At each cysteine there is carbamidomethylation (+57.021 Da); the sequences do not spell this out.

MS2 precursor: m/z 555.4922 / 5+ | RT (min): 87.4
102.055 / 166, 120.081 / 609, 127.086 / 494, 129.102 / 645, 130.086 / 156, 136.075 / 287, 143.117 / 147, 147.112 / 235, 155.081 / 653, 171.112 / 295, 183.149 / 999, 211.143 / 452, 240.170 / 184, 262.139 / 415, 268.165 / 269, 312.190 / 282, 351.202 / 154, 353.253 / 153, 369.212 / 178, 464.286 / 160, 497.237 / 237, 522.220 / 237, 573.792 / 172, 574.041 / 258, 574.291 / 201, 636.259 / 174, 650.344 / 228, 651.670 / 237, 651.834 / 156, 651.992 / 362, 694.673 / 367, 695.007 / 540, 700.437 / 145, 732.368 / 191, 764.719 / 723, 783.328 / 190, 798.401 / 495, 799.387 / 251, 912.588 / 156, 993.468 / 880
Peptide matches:
1) IGPITPLEFYREHVKPLFNMEDK: very high, 99%
Modified residues: none; Molecular formula: C129H197N31O35S; Theoretical neutral mass: 2772.4309 Da; Explained intensity: 81%; Protein: Bleomycin hydrolase (BLMH, Q13867); Residues: 245-267; Species: Homo sapiens; Order not shown by the fragments: I1-G2, E8-K15, P16-L17, M20-E21
Peak identities:
* 102.06 = Imm-E
* 120.08 = Imm-F
* 127.09 = internal-GP-28
* 129.10 = y1-18
* 130.09 = y1-17
* 136.08 = Imm-Y
* 143.12 = a2
* 147.11 = y1
* 155.08 = internal-GP
* 171.11 = b2
* 183.15 = internal-PI-28
* 211.14 = internal-PI
* 240.17 = a3
* 262.14 = y2
* 268.17 = b3
* 312.19 = internal-PIT
* 369.21 = internal-GPIT
* 464.29 = b5-18
* 497.24 = y8^2
* 522.22 = y4
* 636.26 = y5
* 694.67 = y16^3
* 695.01 = y16^3 13C
* 732.37 = y17^3
* 764.72 = y18^3
* 783.33 = y6
* 798.40 = y19^3
* 993.47 = y8

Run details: Sample: Homo sapiens. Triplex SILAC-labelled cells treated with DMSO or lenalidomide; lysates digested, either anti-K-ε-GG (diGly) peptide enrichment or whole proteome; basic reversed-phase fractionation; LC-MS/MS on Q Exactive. Digest: trypsin. The fragmentation method was HCD.